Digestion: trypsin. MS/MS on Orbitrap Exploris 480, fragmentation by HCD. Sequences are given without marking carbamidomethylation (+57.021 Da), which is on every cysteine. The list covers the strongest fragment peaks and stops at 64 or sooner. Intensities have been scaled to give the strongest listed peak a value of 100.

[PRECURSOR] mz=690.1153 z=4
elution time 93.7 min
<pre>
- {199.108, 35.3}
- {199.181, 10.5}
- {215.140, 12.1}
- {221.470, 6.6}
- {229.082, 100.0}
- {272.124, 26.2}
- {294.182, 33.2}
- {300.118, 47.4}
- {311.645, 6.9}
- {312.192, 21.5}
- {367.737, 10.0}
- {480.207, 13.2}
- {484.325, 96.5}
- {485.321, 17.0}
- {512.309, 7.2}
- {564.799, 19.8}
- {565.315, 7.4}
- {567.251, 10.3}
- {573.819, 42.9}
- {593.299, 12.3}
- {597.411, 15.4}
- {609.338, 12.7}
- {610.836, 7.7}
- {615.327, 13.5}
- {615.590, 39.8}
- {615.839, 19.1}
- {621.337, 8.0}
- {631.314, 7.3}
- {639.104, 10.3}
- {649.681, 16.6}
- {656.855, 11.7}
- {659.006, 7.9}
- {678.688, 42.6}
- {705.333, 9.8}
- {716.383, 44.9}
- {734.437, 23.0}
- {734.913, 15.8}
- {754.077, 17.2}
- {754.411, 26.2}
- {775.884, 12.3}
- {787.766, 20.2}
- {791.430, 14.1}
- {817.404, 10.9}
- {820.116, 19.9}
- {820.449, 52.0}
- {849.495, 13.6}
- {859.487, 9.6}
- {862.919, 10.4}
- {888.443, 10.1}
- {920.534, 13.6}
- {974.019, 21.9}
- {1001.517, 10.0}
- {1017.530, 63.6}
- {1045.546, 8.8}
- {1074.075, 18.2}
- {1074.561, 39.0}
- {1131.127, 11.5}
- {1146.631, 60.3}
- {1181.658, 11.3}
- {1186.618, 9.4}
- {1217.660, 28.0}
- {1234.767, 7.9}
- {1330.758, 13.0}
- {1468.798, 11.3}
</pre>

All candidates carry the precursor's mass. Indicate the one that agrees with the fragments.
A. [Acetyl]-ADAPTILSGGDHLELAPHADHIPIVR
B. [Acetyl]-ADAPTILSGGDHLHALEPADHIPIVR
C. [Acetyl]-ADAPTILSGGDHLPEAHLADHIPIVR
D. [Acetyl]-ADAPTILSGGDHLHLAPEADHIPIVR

D, which is [Acetyl]-ADAPTILSGGDHLHLAPEADHIPIVR. Counting the matched b and y ions gives 17 for A, 20 for B, 18 for C and 22 for D.

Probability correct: 0.99
Peak labels:
484.325,y4
597.411,y5
367.737,y6(2+)
849.495,y7
920.534,y8
1146.631,y10
573.819,y10(2+)
1217.660,y11
609.338,y11(2+)
1330.758,y12
859.487,y15(2+)
974.019,y18(2+)
649.681,y18(3+)
1017.530,y19(2+)
678.688,y19(3+)
1074.075,y20(2+)
716.383,y20(3+)
754.077,y21(3+)
787.766,y22(3+)
820.116,y23(3+)
229.082,b2
300.118,b3
480.207,b5-H2O
593.299,b6-H2O
272.124,a3
199.108,PT internal
215.140,TI internal
294.182,PTI-H2O internal
312.192,PTI internal
512.309,PTILS internal
754.411,y21(3+) isotope
820.449,y23(3+) isotope